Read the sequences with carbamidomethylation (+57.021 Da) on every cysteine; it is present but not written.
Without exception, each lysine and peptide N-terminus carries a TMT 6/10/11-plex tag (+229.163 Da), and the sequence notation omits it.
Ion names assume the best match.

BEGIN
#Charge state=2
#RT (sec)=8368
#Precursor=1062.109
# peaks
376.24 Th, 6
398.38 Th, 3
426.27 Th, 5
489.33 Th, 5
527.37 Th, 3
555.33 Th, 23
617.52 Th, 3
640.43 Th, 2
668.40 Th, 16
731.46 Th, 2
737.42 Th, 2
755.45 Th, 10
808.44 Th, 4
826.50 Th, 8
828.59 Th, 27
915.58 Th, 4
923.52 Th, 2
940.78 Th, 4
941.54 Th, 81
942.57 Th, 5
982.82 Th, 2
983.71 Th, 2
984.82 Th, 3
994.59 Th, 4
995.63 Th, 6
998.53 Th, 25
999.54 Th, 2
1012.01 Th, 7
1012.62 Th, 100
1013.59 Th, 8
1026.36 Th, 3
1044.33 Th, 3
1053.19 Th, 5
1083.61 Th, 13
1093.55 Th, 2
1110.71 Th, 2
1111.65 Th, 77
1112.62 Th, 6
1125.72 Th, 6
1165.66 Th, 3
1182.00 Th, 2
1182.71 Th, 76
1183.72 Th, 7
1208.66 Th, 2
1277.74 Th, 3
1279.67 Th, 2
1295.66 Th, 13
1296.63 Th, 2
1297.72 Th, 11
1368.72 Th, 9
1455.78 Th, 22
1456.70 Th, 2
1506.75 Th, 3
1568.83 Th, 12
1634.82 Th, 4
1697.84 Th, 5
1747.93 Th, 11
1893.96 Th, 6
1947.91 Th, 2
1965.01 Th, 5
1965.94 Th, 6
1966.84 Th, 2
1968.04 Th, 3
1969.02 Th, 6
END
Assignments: y1 +K 376.24, y2 +L 489.33, y3 +Q 617.52, y4 +N 731.46, y5 +P 828.59, y6 +S 915.58, y7 +P 1012.62, y8 +L 1125.72, y9 +G 1182.71, y10 +D 1297.72, y11 +A 1368.72, y12 +S 1455.78, y13 +I 1568.83, y14 +E 1697.84, b2 +PV 426.27, b3 +E 555.33, b4 +I 668.40, b5 +S 755.45, b6 +A 826.50, b7 +D 941.54, b8 +G 998.53, b9 +L 1111.65, b10 +P 1208.66, b11 +S 1295.66, b13 +PN 1506.75, b14 +Q 1634.82, b15 +L 1747.93, y7-H2O 994.59, y7-NH3 995.63, y9-NH3 1165.66, y10-H2O 1279.67, b5-H2O 737.42, b6-H2O 808.44, b7-H2O 923.52, b9-H2O 1093.55, b11-H2O 1277.74, a2 398.38, a3 527.37, a4 640.43, a9 1083.61, parent-H2O++ 1053.19, b7 isotope 942.57, b8 isotope 999.54, y7 isotope 1013.59, b9 isotope 1112.62, y9 isotope 1183.72, b11 isotope 1296.63, y12 isotope 1456.70
Likeliest peptide: PVEISADGLPSPNQLK, 99%
Modified residues: only the fixed ones; Cleavages seen: 14 of 15; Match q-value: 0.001; Order not shown by the fragments: P1-V2

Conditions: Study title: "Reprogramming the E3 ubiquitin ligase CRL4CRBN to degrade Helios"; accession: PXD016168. Sampled organism(s): Homo sapiens. Recorded for this sample: run type: fraction series; strain: Jurkat; material: cells; health: T-cell acute lymphoblastic leukemia cell line; time: 4 hours; tmt channels: vehicle (DMSO) x3, ALV1 1 µM, ALV2 1 µM; fraction: 3. The enzyme used for digestion was trypsin. Fragmentation by CID; spectra measured on Orbitrap Fusion Lumos. MS2 resolution: low (0.5 m/z tolerance).